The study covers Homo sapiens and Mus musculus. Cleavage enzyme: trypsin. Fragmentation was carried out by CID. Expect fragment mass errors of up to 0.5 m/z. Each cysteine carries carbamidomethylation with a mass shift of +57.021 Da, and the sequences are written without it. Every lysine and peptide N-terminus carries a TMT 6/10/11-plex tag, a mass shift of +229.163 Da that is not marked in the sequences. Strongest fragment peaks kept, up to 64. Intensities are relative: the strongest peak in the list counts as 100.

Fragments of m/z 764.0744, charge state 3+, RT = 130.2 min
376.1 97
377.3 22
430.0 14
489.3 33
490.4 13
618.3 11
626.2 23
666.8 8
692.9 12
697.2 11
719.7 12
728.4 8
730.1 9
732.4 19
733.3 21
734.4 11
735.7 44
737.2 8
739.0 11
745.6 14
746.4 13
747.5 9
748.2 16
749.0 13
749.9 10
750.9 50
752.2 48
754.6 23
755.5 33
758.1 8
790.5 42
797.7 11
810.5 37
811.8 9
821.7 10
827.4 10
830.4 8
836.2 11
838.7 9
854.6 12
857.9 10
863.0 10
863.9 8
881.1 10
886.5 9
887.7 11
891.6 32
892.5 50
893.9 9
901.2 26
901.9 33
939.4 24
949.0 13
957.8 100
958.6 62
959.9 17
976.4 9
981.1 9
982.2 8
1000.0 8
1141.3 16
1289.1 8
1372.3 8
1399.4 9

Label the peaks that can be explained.
376.1 is y1 +K | 489.3 is y2 +L | 618.3 is y3 +E | 733.3 is y4 +D | 790.5 is y5 +G | 891.6 is y6 +T | 797.7 is y12^2+ | 430.0 is b2 +SL | 626.2 is b4 +PV | 697.2 is b5 +A | 810.5 is b6 +L | 939.4 is b7 +E | 1141.3 is b9 +SD | 1399.4 is b11 +EE | 750.9 is b12^2+ +T | 901.9 is b15^2+ +GDE | 957.8 is b16^2+ +L | 892.5 is b15-H2O^2+ | 949.0 is b16-H2O^2+ | 758.1 is parent-H2O^3+ | 377.3 is y1 isotope | 490.4 is y2 isotope | 734.4 is y4 isotope

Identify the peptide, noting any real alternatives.
SLPVALESDEETGDELK
Reliability: very strong, 99%

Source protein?
Junctophilin-3 (Jph3, Q9ET77, Mus musculus), residues 699 to 715.

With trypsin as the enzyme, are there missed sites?
No, none.

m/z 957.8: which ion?
The ion observed at m/z 957.8 is b16^2+. It represents the first 16 residues (SLPVALESDEETGDEL), charge 2+.